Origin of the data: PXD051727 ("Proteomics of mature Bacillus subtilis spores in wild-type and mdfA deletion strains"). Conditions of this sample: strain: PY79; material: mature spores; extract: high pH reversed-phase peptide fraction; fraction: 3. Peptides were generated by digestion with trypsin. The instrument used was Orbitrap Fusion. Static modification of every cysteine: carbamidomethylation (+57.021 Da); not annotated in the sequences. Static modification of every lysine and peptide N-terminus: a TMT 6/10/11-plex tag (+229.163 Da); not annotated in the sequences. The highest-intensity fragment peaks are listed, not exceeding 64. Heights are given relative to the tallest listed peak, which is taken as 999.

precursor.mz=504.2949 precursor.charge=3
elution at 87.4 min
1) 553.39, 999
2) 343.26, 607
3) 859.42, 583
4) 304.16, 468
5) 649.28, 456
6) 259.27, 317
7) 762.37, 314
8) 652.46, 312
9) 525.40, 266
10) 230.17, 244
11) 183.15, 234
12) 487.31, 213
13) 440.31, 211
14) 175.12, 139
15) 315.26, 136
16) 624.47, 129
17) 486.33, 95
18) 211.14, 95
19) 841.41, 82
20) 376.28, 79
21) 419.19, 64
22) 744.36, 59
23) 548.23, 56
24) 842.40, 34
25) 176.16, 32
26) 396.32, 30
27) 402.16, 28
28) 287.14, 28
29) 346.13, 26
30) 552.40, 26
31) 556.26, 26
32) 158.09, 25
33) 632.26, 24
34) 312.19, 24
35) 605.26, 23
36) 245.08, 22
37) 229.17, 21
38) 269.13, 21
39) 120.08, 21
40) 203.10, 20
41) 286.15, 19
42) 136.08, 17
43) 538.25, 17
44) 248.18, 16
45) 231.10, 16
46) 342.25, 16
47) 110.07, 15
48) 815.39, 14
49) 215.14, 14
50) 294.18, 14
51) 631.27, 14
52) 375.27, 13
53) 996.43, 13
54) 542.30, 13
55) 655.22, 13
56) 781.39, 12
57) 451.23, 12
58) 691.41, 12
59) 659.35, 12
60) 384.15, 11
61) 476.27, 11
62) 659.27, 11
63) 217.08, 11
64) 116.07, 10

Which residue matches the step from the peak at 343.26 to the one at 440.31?
The spacing comes out at 97.05. That corresponds to proline (P), residue mass 97.05.

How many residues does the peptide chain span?
Residues: 11.

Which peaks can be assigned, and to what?
y1 +R 175.12
y2 +E 304.16
y3 +D 419.19
y4 +E 548.23
y5 +T 649.28
y6 +L 762.37
y7 +P 859.42
b1 +L 343.26
b2 +P 440.31
b3 +L 553.39
b4 +V 652.46
y1-17 158.09
y2-18 286.15
y2-17 287.14
y3-17 402.16
y5-18 631.27
y5-17 632.26
y6-18 744.36
y7-18 841.41
y7-17 842.40
a1 315.26
a3 525.40
a4 624.47
PL-28 internal 183.15
TE-28 internal 203.10
PL internal 211.14
LT internal 215.14
ED-28 internal 217.08
TE internal 231.10
ED internal 245.08
PLT-18 internal 294.18
PLT internal 312.19
TED internal 346.13
PLTED internal 556.26
tag ion 230.17

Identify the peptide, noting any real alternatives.
1. LPLVPLTEDER (confidence 0.99)

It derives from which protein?
4-hydroxy-tetrahydrodipicolinate synthase (dapA, Q04796), residues 270 to 280.

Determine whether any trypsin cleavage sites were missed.
Zero missed sites.